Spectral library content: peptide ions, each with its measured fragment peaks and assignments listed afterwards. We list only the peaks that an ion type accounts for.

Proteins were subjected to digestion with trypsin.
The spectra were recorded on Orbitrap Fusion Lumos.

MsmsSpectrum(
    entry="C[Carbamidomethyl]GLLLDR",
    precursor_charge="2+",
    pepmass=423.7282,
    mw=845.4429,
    Mz=np.array([112.087, 133.043, 143.118, 158.092, 171.113, 175.119, 190.064, 199.180, 200.049, 201.123, 218.059, 227.175, 229.118, 273.119, 284.197, 290.145, 303.148, 313.130, 331.143, 342.202, 386.203, 403.229, 414.723, 499.285, 516.313, 629.397, 669.396, 686.418]),
    intensity=np.array([2, 32, 2, 5, 1, 59, 17, 10, 6, 2, 56, 6, 3, 14, 5, 17, 8, 3, 42, 2, 10, 62, 8, 6, 100, 51, 2, 69]),
    ion=["R-17 immonium", "a1", "int GL-28", "y1-17", "int GL", "y1", "a2", "int LL-28", "b2-18", "int LD-28", "b2", "int LL", "int LD", "y2-17", "int GLL", "y2", "a3", "b3-18", "b3", "int LLD", "y3-17", "y3", "parent-18^2", "y4-17", "y4", "y5", "y6-17", "y6"]
)
ID confidence: 0.99

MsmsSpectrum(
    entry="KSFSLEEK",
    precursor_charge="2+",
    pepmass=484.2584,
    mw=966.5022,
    Mz=np.array([101.107, 102.055, 120.080, 129.102, 130.086, 147.112, 198.124, 199.107, 201.124, 207.112, 216.134, 235.108, 243.134, 258.144, 276.155, 304.127, 322.140, 330.167, 387.186, 405.197, 475.254, 518.281, 605.314, 692.360, 752.384, 803.396, 821.399, 839.413]),
    intensity=np.array([5, 7, 7, 98, 20, 24, 4, 4, 5, 5, 7, 5, 5, 23, 20, 8, 5, 4, 14, 10, 5, 9, 22, 6, 41, 5, 14, 100]),
    ion=["a1", "E immonium", "F immonium", "y1-18", "y1-17", "y1", "b2-18", "b2-17", "int SL", "int SF-28", "b2", "int SF", "int LE", "y2-18", "y2", "int SFS-18", "int SFS", "int SLE", "y3-18", "y3", "parent-18^2", "y4", "y5", "b6", "y6", "b7-18", "b7", "y7"]
)
ID confidence: 0.99

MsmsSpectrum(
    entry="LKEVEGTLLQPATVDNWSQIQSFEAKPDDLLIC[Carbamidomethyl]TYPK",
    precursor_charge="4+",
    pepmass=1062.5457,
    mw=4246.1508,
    Mz=np.array([101.071, 120.081, 129.102, 136.075, 141.102, 147.112, 159.091, 169.097, 173.128, 200.139, 201.123, 216.098, 226.118, 226.155, 230.077, 242.149, 242.186, 244.165, 252.134, 270.144, 286.139, 328.111, 329.183, 353.218, 363.165, 371.229, 407.229, 416.156, 441.197, 484.239, 508.273, 554.280, 599.340, 668.302, 682.377, 739.399, 757.406, 781.394, 852.480, 870.494, 894.470, 983.584, 1007.556, 1111.634, 1334.666, 1462.749, 1533.796]),
    intensity=np.array([28, 14, 100, 13, 22, 23, 40, 30, 14, 14, 12, 32, 11, 25, 11, 27, 20, 100, 39, 32, 12, 22, 12, 11, 17, 26, 18, 10, 28, 21, 12, 51, 17, 52, 14, 20, 34, 32, 32, 43, 11, 26, 19, 32, 98, 15, 18]),
    ion=["Q immonium", "F immonium", "y1-18", "Y immonium", "int PA-28", "y1", "W immonium", "int PA", "int TV-28", "int AK", "int TV", "int SQ", "int QP", "y2-18", "int DN", "int LQ", "b2", "y2", "int PAT-18", "int PAT", "int VEG", "int PDD", "int SQI", "b3-18", "int QSF", "b3", "y3", "int DNW", "int PDDL", "int PATVD", "y4", "int PDDLL", "b5", "y5", "b13-17^2", "b7-18", "b7", "y6", "b8-18", "b8", "y7", "b9", "y8", "b10", "y11", "y12", "y13"]
)
ID confidence: 0.99

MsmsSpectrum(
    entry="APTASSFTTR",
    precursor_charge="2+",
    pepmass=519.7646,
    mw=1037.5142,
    Mz=np.array([141.102, 145.097, 155.081, 169.097, 171.112, 173.092, 175.119, 181.097, 199.108, 252.134, 259.140, 270.144, 276.166, 297.156, 313.187, 323.171, 341.182, 357.177, 360.188, 376.190, 377.213, 524.283, 611.313, 680.329, 698.346, 751.376, 752.362, 769.382, 852.420, 870.430, 949.472, 967.482]),
    intensity=np.array([25, 5, 2, 17, 9, 4, 5, 4, 11, 11, 1, 13, 2, 1, 1, 4, 3, 1, 1, 1, 5, 10, 21, 3, 62, 3, 1, 69, 22, 100, 7, 44]),
    ion=["a2", "int TA-28", "int TA-18", "b2", "int PT-28", "int TA", "y1", "int PT-18", "int PT", "b3-18", "y2-17", "b3", "y2", "y5-18^2", "a4", "b4-18", "b4", "int PTAS", "y3-17", "y7-18^2", "y3", "y4", "y5", "y6-18", "y6", "y7-18", "y7-17", "y7", "y8-18", "y8", "y9-18", "y9"]
)
ID confidence: 0.99